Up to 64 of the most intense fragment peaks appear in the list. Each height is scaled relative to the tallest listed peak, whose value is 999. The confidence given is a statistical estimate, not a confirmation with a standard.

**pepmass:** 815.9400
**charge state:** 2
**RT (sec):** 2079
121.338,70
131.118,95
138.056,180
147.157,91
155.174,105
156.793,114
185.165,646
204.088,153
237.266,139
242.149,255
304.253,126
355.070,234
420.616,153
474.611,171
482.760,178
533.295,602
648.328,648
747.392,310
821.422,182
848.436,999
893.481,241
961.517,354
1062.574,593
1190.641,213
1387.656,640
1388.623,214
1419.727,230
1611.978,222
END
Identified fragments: 185.17 = a2; 533.30 = y5; 648.33 = y6; 747.39 = y7; 848.44 = y8; 961.52 = y9; 1062.57 = y10; 1190.64 = y11
Proposed sequence: VLGGNQTLTVN[Deamidated]VEGTK, 90%
Modified residues: deamidation on N11; Elemental formula: C69H119N19O26; Precursor error: +5.0 ppm; Cleavages seen: 7 of 15; Observed mass: 1629.865 Da

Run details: Species sampled: Homo sapiens. Enzyme: trypsin. Fragmented using HCD.